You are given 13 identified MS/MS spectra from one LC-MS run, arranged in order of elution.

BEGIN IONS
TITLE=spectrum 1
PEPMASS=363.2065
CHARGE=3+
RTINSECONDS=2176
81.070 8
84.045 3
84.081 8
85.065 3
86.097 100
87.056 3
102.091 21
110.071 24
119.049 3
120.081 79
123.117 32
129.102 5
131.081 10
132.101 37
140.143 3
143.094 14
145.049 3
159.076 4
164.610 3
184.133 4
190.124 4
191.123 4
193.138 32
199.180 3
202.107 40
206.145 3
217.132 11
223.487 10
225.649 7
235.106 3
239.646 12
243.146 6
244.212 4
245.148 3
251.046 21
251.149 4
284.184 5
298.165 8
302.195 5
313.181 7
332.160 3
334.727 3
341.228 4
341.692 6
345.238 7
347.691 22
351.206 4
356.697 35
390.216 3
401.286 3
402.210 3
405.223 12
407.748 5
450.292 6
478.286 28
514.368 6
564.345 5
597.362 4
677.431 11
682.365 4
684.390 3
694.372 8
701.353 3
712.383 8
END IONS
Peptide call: RLAHFSPFL
Estimated probability: 99%
Monoisotopic mass: 1086.5974 Da
Mass error: +0.2 ppm
Bonds covered: 6 of 8
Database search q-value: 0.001
Fragment ions: 86.097 imm. L/I, 120.081 imm. F, 132.101 y1, 356.697 b6²⁺, 478.286 b4, 110.071 imm. H, 347.691 b6-H2O²⁺, 405.223 b7²⁺, 239.646 b4²⁺, 694.372 b6-H2O, 712.383 b6, 313.181 b5²⁺, 450.292 a4, 341.228 b3, 684.390 a6, 235.106 internal FS, 332.160 internal FSP

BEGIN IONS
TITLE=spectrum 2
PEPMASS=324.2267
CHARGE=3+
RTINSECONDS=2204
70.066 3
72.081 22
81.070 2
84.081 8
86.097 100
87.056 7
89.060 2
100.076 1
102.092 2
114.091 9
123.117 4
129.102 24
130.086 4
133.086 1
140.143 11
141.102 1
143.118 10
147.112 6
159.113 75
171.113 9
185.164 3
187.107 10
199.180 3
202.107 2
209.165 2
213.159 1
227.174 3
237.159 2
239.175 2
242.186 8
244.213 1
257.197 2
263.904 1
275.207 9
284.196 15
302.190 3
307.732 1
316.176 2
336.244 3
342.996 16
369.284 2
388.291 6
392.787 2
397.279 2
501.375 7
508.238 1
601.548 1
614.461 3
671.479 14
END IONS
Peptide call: SVLGLLLKK
Estimated probability: 99%
Monoisotopic mass: 969.6587 Da
Mass error: -0.4 ppm
Bonds covered: 7 of 8
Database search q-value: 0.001
Protein's organism: Homo sapiens
Fragment ions: 86.097 imm. L/I, 159.113 a2, 129.102 y1-H2O, 72.081 imm. V, 284.196 internal LGL, 671.479 y6, 143.118 internal LG-CO, 187.107 b2, 275.207 y2, 171.113 internal LG, 242.186 internal LK, 84.081 imm. K-NH3, 501.375 y4, 147.112 y1, 388.291 y3, 130.086 y1-NH3, 185.164 internal VL-CO, 227.174 internal LL, 199.180 internal LL-CO, 614.461 y5, 336.244 y6²⁺, 397.279 internal LGLL, 257.197 y2-H2O, 392.787 y7²⁺, 307.732 y5²⁺, 213.159 internal VL

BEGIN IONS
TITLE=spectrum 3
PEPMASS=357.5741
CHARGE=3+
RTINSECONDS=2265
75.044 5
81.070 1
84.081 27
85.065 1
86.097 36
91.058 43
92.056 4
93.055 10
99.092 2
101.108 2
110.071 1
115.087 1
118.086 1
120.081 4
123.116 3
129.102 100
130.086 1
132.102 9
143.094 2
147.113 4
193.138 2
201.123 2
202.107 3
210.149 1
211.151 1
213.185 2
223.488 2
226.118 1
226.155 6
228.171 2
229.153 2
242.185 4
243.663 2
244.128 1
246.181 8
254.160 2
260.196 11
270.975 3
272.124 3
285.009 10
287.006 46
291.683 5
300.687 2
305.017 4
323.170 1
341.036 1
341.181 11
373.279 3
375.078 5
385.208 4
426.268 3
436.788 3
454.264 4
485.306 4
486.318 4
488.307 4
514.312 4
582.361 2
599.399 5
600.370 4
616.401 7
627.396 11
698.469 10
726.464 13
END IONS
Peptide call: VPRIFLVKV
Estimated probability: 90%
Monoisotopic mass: 1069.7012 Da
Mass error: -0.7 ppm
Bonds covered: 4 of 8
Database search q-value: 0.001
Protein's organism: Homo sapiens
Fragment ions: 86.097 imm. L/I, 84.081 imm. K-NH3, 726.464 b6, 698.469 a6, 246.181 y2, 120.081 imm. F, 486.318 y8²⁺, 228.171 y2-H2O, 101.108 imm. K, 229.153 y2-NH3, 118.086 y1

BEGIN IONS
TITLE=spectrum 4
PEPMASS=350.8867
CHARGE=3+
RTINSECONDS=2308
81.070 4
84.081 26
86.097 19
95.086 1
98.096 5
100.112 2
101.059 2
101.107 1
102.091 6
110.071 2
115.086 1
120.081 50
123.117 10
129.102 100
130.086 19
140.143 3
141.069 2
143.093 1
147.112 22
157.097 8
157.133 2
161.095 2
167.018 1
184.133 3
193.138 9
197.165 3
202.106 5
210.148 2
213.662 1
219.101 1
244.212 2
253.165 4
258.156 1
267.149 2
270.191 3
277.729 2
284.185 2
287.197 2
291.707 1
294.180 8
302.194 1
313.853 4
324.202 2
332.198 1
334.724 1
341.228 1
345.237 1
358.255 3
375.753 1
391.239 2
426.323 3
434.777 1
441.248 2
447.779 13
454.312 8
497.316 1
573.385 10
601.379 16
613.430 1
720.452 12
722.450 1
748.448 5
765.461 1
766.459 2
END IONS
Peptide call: GVLRALFFK
Estimated probability: 99%
Monoisotopic mass: 1049.6386 Da
Mass error: -0.3 ppm
Bonds covered: 6 of 8
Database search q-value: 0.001
Protein's organism: Homo sapiens
Fragment ions: 129.102 a2, 120.081 imm. F, 84.081 imm. K-NH3, 147.112 y1, 130.086 y1-NH3, 86.097 imm. L/I, 447.779 y7²⁺, 294.180 y2, 157.097 b2, 454.312 internal LRAL, 270.191 internal LR, 441.248 y3, 391.239 y6²⁺, 341.228 internal LRA, 497.316 b5, 101.107 imm. K, 332.198 internal ALF

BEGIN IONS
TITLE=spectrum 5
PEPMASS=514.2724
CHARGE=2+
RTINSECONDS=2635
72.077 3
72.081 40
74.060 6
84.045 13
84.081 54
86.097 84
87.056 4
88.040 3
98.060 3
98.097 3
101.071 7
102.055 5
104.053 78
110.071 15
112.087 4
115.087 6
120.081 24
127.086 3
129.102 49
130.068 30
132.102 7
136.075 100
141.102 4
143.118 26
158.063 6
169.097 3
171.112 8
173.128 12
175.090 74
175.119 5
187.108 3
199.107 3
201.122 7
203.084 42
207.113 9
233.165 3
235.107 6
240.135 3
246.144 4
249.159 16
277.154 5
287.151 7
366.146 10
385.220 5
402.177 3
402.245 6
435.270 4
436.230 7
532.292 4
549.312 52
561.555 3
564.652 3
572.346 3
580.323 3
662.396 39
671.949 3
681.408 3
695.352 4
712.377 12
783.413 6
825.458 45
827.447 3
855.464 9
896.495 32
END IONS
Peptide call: MAYLFRNI
Estimated probability: 99%
Monoisotopic mass: 1026.5321 Da
Mass error: -1.8 ppm
Bonds covered: 7 of 7
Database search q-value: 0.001
Protein's organism: Homo sapiens
Fragment ions: 136.075 imm. Y, 86.097 imm. L/I, 104.053 imm. M, 175.090 a2, 549.312 y4, 825.458 y6, 203.084 b2, 662.396 y5, 896.495 y7, 120.081 imm. F, 249.159 internal YL-CO, 366.146 b3, 207.113 internal AY-CO, 132.102 y1, 235.107 internal AY, 402.245 y3, 385.220 y3-NH3, 277.154 internal YL, 87.056 imm. N, 246.144 y2, 112.087 imm. R-NH3, 580.323 internal YLFR

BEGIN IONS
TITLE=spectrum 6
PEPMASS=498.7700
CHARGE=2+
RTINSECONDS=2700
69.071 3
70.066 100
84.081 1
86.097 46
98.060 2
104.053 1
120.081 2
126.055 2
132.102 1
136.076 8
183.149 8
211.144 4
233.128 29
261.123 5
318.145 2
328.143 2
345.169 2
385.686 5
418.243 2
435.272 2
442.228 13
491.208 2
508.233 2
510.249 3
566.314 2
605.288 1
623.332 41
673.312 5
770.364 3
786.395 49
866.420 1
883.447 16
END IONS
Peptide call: IPYGMRFI
Estimated probability: 99%
Monoisotopic mass: 995.5263 Da
Mass error: -0.8 ppm
Bonds covered: 6 of 7
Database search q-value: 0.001
Protein's organism: Homo sapiens
Fragment ions: 70.066 imm. P, 786.395 y6, 86.097 imm. L/I, 623.332 y5, 233.128 internal PY-CO, 883.447 y7, 442.228 y7²⁺, 136.076 imm. Y, 183.149 a2, 261.123 internal PY, 211.144 b2, 566.314 y4, 508.233 internal YGMR, 435.272 y3, 418.243 y3-NH3, 318.145 internal PYG, 345.169 internal GMR, 120.081 imm. F, 132.102 y1, 104.053 imm. M, 605.288 internal PYGMR, 866.420 y7-NH3

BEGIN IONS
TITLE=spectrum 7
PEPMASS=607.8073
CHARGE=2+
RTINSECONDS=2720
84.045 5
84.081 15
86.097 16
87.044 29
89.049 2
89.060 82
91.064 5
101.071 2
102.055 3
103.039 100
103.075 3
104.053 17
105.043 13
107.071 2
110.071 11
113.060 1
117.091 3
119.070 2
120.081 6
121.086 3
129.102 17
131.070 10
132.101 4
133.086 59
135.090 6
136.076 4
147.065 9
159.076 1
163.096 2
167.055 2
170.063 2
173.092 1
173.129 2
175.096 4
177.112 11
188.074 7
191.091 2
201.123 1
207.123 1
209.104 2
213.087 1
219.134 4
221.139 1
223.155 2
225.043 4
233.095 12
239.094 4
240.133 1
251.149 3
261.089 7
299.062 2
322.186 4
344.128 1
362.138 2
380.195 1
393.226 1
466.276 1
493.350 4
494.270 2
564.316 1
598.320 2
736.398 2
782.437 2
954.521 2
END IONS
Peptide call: METALAHLESL
Estimated probability: 90%
Monoisotopic mass: 1213.6013 Da
Mass error: -1.0 ppm
Bonds covered: 6 of 10
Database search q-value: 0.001
Fragment ions: 104.053 imm. M, 86.097 imm. L/I, 233.095 a2, 110.071 imm. H, 261.089 b2, 84.045 imm. E-H2O, 219.134 y2, 132.101 y1, 102.055 imm. E, 598.320 y5, 362.138 b3, 782.437 y7, 954.521 y9, 344.128 b3-H2O, 201.123 y2-H2O

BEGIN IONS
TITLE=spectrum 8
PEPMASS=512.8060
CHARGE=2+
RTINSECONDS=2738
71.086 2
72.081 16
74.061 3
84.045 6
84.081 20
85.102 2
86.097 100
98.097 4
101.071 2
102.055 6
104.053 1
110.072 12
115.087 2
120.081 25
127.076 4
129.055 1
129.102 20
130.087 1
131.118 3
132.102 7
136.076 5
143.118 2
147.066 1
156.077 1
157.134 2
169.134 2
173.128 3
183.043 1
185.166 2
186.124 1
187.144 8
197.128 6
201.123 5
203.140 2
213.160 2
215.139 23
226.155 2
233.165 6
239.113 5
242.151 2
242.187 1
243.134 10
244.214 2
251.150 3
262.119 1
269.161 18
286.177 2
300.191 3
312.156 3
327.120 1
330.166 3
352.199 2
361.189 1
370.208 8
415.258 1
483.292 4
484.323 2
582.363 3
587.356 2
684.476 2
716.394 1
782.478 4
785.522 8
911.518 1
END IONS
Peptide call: LESLVLTHL
Estimated probability: 99%
Monoisotopic mass: 1023.5964 Da
Mass error: +1.0 ppm
Bonds covered: 8 of 8
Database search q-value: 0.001
Protein's organism: Homo sapiens
Fragment ions: 86.097 imm. L/I, 215.139 a2, 269.161 y2, 72.081 imm. V, 110.072 imm. H, 243.134 b2, 370.208 y3, 132.102 y1, 84.045 imm. E-H2O, 102.055 imm. E, 201.123 internal SL, 239.113 internal TH, 483.292 y4, 782.478 y7, 173.128 internal SL-CO, 300.191 internal SLV, 251.150 y2-H2O, 582.363 y5, 312.156 b3-H2O, 330.166 b3, 74.061 imm. T, 352.199 y3-H2O, 242.151 y4²⁺, 213.160 internal LV, 185.166 internal LV-CO, 911.518 y8

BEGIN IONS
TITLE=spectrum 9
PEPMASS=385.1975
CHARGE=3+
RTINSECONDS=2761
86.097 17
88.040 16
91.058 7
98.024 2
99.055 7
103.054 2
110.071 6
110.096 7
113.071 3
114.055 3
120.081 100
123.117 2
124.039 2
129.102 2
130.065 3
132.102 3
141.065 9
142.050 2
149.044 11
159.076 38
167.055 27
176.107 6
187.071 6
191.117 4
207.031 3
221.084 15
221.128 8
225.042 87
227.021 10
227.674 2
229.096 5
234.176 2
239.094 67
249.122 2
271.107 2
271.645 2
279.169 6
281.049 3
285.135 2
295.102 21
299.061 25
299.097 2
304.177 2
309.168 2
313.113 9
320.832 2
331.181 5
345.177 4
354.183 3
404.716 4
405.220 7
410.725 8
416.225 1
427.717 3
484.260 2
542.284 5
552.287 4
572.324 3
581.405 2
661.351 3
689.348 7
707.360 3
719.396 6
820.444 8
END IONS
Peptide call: DAFTFRHFL
Estimated probability: 99%
Monoisotopic mass: 1152.5716 Da
Mass error: -0.8 ppm
Bonds covered: 7 of 8
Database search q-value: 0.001
Protein's organism: Homo sapiens
Fragment ions: 120.081 imm. F, 159.076 a2, 86.097 imm. L/I, 88.040 a1, 820.444 y6, 410.725 y6²⁺, 405.220 internal TFR, 187.071 b2, 110.071 imm. H, 719.396 y5, 279.169 y2, 542.284 internal TFRH, 552.287 internal FTFR, 572.324 y4, 132.102 y1, 484.260 y7²⁺, 416.225 y3

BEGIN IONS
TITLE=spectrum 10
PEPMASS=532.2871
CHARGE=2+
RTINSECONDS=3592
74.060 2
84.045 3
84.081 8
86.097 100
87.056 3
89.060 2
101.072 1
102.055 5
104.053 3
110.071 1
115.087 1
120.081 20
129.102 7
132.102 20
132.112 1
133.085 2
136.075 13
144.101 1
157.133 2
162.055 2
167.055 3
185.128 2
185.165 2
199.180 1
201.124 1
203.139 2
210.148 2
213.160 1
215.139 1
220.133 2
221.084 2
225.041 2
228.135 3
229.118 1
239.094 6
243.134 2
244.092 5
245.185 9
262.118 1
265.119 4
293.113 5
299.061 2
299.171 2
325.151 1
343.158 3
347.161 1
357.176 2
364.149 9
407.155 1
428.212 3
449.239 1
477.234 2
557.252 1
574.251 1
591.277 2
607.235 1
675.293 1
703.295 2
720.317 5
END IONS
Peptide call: YEALNEVLL
Estimated probability: 99%
Monoisotopic mass: 1062.5597 Da
Mass error: -0.1 ppm
Bonds covered: 7 of 8
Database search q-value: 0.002
Protein's organism: Homo sapiens
Fragment ions: 86.097 imm. L/I, 132.102 y1, 136.075 imm. Y, 245.185 y2, 364.149 b3, 244.092 internal NE, 293.113 b2, 102.055 imm. E, 720.317 b6, 265.119 a2, 84.045 imm. E-H2O, 343.158 internal NEV, 87.056 imm. N, 228.135 internal LN, 428.212 internal EALN, 157.133 internal AL-CO, 185.165 internal VL-CO, 299.171 internal ALN, 357.176 internal LNE, 703.295 b6-NH3, 185.128 internal AL, 477.234 b4, 591.277 b5, 201.124 internal EV-CO, 229.118 internal EV, 325.151 internal NEV-H2O, 213.160 internal VL, 574.251 b5-NH3, 449.239 a4

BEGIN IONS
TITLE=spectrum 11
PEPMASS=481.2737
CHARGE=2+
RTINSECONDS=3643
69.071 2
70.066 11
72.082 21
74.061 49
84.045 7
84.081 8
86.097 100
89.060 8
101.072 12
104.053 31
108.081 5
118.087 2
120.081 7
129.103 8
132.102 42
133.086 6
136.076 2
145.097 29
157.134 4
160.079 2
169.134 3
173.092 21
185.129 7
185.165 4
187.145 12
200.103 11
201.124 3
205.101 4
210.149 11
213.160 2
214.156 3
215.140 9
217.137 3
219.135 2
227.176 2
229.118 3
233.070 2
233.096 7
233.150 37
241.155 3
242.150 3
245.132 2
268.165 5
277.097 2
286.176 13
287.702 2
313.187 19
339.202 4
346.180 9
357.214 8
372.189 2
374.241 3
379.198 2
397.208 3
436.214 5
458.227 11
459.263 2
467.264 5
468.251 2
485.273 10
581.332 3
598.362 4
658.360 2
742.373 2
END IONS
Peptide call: TALAQIMTI
Estimated probability: 99%
Monoisotopic mass: 960.5314 Da
Mass error: +1.5 ppm
Bonds covered: 7 of 8
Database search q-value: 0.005
Protein's organism: Homo sapiens
Fragment ions: 86.097 imm. L/I, 74.061 a1, 132.102 y1, 233.150 y2, 104.053 imm. M, 145.097 a2, 173.092 b2, 313.187 internal LAQ, 286.176 b3, 101.072 imm. Q, 200.103 internal AQ, 485.273 b5, 215.140 y2-H2O, 346.180 y3-H2O, 357.214 b4, 233.096 internal MT, 185.129 internal AL, 84.045 imm. Q-NH3, 268.165 b3-H2O, 467.264 b5-H2O, 157.134 internal AL-CO, 205.101 internal MT-CO, 598.362 b6, 339.202 b4-H2O, 217.137 internal IM-CO, 214.156 internal QI-CO, 242.150 internal QI, 581.332 b6-NH3, 459.263 y4-H2O, 468.251 b5-NH3, 245.132 internal IM, 658.360 y6-H2O

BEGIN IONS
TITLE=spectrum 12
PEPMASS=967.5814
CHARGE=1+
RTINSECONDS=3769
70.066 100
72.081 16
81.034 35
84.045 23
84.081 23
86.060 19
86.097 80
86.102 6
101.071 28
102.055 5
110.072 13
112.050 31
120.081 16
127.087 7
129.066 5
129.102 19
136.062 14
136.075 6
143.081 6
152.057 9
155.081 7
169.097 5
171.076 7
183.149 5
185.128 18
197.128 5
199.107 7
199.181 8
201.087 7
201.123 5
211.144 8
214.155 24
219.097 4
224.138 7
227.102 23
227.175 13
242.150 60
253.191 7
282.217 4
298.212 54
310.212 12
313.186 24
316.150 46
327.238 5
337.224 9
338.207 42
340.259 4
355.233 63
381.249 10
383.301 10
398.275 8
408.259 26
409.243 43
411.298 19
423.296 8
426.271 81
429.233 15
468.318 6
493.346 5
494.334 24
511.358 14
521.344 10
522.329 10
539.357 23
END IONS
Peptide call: QLLAILPEA
Estimated probability: 99%
Monoisotopic mass: 966.5750 Da
Mass error: -0.9 ppm
Bonds covered: 6 of 8
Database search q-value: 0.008
Protein's organism: Homo sapiens
Fragment ions: 70.066 imm. P, 426.271 b4, 86.097 imm. L/I, 355.233 b3, 242.150 b2, 298.212 internal LLA, 316.150 y3, 409.243 b4-NH3, 101.071 a1, 408.259 b4-H2O, 214.155 a2, 84.045 imm. E-H2O, 227.102 internal PE, 539.357 b5, 411.298 internal LLAI, 185.128 internal LA, 429.233 y4, 511.358 a5, 227.175 internal LL, 522.329 b5-NH3, 521.344 b5-H2O, 211.144 internal LP, 398.275 a4, 199.181 internal LL-CO, 199.107 internal PE-CO, 201.087 y2-H2O, 102.055 imm. E, 183.149 internal LP-CO, 327.238 a3, 219.097 y2

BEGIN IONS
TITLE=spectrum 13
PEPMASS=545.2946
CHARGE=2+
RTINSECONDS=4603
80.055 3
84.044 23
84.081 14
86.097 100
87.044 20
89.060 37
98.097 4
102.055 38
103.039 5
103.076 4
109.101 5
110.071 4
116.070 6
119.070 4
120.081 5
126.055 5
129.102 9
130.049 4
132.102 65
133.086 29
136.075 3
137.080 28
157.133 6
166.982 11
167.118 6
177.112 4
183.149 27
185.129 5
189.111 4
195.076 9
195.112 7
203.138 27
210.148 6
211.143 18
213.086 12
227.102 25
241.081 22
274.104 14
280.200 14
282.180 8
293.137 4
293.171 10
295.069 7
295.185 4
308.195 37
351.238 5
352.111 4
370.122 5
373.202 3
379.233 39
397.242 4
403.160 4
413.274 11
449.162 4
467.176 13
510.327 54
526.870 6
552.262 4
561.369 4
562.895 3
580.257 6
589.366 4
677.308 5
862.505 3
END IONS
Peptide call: [Gln->pyro-Glu]-QEEPLPPLAL
Estimated probability: 99%
Monoisotopic mass: 1088.5754 Da
Mass error: -0.7 ppm
Bonds covered: 7 of 9
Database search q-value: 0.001
Protein's organism: Homo sapiens
Fragment ions: 86.097 imm. L/I, 132.102 y1, 510.327 y5, 379.233 internal PPLA, 102.055 imm. E, 308.195 internal PLP, 203.138 y2, 84.044 a1, 241.081 b2, 467.176 b4, 213.086 a2, 413.274 y4, 282.180 internal PLA, 580.257 b5, 185.129 y2-H2O, 370.122 b3, 677.308 b6, 552.262 a5, 449.162 b4-H2O, 352.111 b3-H2O, 589.366 internal PLPPLA

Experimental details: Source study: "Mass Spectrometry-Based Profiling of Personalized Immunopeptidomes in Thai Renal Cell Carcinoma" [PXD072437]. organism=Homo sapiens. Sample details: material: kidney tumour tissue; clinical group: renal cell carcinoma; extract: HLA class I immunopeptides (W6/32 immunoprecipitation); fraction: 7. Take into account that no protease digestion was applied to these peptides. The instrument used was Q Exactive HF.